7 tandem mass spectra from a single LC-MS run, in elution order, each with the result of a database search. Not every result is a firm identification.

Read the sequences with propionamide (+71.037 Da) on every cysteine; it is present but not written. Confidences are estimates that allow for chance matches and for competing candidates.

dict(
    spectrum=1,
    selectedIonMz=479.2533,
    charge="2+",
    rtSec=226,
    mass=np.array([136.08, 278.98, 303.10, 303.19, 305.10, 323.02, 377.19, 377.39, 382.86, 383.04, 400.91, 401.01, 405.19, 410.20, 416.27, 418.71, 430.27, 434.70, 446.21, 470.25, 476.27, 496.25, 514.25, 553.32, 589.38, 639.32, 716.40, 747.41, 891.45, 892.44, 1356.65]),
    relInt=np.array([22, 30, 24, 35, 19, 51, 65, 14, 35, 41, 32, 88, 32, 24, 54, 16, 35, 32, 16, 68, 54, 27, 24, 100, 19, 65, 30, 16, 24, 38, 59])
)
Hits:
  (pyro)-QVGHHIGAR, probability 40%
Interpreted peaks: a4 377.19, b4 405.19, y4 416.27, precursor-18(2+) 470.25, y5 553.32, y7 747.41

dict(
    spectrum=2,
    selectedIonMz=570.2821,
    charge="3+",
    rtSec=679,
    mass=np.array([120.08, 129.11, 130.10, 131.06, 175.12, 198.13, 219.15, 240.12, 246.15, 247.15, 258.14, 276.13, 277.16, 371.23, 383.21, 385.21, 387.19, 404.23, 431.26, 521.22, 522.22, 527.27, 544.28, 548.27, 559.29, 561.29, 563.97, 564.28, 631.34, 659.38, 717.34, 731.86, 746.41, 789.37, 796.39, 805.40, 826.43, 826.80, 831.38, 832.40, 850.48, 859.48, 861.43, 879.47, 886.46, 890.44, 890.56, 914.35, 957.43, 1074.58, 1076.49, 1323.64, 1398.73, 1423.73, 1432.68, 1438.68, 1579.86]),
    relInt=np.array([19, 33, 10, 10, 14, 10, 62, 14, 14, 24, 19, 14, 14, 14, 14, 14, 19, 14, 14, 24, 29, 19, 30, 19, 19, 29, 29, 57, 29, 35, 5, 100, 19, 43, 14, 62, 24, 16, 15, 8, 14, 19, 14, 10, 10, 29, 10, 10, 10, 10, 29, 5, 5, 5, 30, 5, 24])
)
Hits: no peptide assigned

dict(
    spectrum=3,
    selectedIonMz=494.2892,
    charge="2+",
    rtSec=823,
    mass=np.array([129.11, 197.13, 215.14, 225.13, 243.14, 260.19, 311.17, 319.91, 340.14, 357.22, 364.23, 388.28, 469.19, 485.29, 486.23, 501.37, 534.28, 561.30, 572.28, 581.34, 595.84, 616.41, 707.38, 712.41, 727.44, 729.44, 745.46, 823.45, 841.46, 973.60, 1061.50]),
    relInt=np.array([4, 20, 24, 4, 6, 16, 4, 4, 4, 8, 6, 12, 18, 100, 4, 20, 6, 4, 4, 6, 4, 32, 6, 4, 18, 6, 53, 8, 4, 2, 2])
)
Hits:
  EIEDLKIK, probability 75%
  EIEDLKLK, probability 15%
Mass alone cannot separate the I and L versions.
Interpreted peaks, assuming the first: a2 215.14, b2-18 225.13, b2 243.14, y2 260.19, y6-18(2+) 364.23, y3 388.28, b4-18 469.19, precursor-18(2+) 485.29, y4 501.37, y5 616.41, y6-18 727.44, y6 745.46, b7-18 823.45, b7 841.46

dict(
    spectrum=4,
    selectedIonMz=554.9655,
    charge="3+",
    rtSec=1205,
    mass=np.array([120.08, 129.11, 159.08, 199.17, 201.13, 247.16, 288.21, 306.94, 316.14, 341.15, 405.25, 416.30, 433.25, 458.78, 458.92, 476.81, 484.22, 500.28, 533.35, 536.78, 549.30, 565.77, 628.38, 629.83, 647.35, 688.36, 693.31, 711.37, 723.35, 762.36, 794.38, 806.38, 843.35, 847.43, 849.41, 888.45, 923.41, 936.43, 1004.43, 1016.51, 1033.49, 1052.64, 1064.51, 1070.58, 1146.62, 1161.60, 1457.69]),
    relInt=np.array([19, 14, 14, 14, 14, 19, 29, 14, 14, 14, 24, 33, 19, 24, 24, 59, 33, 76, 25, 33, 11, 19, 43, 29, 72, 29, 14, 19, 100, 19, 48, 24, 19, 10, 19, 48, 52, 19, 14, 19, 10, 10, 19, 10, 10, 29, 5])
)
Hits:
  KKLYPPSSDFPDLR, probability 95%
Interpreted peaks: imm F 120.08, y2 288.21, int KLY 405.25, y4 500.28, b4 533.35, precursor-17(3+) 549.30, y10(2+) 565.77, y5 647.35, b12(2+) 688.36, y7 849.41, y8 936.43, y9 1033.49

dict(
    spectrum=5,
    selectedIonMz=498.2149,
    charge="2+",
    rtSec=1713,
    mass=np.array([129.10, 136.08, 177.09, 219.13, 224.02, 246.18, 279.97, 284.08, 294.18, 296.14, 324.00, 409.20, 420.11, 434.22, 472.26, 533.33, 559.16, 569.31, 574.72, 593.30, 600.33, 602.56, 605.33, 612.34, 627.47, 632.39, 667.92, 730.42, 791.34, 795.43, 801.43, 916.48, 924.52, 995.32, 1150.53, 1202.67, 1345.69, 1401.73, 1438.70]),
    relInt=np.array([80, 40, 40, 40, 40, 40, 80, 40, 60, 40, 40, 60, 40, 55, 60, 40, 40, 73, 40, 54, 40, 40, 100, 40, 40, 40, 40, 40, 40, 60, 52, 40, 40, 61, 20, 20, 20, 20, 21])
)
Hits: unknown

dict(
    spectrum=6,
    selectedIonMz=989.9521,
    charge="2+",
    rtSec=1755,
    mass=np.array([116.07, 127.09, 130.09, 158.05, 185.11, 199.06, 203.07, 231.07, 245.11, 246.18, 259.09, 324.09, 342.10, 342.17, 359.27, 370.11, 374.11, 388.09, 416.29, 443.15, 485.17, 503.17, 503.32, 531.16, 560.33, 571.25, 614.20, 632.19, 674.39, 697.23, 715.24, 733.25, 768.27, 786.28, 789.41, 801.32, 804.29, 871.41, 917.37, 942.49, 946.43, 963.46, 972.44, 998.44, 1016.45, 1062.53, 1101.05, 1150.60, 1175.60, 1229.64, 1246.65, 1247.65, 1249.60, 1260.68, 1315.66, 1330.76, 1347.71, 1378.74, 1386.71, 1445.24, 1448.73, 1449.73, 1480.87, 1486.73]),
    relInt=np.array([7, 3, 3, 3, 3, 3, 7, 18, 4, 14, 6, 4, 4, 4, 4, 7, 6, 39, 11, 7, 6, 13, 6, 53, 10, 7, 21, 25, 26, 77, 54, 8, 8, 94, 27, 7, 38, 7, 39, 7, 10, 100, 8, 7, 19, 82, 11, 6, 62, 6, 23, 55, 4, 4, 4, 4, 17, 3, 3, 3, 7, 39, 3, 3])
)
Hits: none found

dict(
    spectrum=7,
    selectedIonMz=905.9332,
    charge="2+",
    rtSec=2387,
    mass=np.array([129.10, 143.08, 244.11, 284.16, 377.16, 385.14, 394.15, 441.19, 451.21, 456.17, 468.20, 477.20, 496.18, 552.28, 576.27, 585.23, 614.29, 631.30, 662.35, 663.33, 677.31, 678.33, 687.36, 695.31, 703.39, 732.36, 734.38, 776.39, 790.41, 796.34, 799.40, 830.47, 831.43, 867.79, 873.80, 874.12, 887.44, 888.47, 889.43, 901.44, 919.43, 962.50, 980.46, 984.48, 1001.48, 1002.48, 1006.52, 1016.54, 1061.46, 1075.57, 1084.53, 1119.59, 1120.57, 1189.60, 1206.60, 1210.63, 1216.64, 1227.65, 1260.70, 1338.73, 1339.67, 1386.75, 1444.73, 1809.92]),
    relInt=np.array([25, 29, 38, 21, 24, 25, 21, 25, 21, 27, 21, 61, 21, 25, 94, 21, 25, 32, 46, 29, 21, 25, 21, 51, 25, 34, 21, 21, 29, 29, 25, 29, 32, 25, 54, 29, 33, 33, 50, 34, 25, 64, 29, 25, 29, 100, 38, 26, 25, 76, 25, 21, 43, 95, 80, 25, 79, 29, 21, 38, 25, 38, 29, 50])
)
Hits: no peptide assigned

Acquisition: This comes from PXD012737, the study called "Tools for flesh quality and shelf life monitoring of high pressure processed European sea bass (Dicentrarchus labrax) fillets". Organism(s): Dicentrarchus labrax. Experimental condition: run type: pooled QC. The proteins had been digested by trypsin. Which instrument? TripleTOF 5600.